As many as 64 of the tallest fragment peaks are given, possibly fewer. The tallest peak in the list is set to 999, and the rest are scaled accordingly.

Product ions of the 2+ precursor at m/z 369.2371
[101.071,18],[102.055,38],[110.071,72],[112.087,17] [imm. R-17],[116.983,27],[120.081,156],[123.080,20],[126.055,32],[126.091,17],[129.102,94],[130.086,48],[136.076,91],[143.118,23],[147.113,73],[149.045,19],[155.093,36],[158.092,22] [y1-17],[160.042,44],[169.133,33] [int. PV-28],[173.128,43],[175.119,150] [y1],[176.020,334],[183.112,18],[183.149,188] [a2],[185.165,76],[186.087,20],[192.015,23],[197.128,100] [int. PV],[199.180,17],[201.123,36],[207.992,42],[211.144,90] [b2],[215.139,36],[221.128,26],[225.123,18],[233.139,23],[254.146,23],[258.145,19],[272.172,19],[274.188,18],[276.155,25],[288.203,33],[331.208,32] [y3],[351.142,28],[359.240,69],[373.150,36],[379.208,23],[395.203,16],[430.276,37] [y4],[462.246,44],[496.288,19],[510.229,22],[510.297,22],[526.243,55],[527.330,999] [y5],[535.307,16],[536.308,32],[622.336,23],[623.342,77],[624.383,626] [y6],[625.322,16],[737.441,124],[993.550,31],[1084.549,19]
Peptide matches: {"LPPVVGR": "high, 95%"}
Chemical formula: C34H60N10O8
Error: +0.1 ppm
Order not shown by the fragments: V5-G6

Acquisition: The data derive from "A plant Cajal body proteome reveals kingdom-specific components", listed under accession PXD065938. organism=Nicotiana benthamiana. The study isolates plant Cajal bodies from Nicotiana benthamiana leaves by fluorescence-activated nuclei and particle sorting of coilin-GFP-labelled particles and profiles them by label-free proteomics against nuclear input and negative-control samples. TurboID proximity labelling with Cajal body proteins as baits, against free TurboID, complements the isolated proteome. The deposited runs are search-engine peak list partitions, each pooling spectra from all samples of one experiment. Digestion protease: trypsin. Fragments with a clear isotope pattern were recalculated as singly charged ions.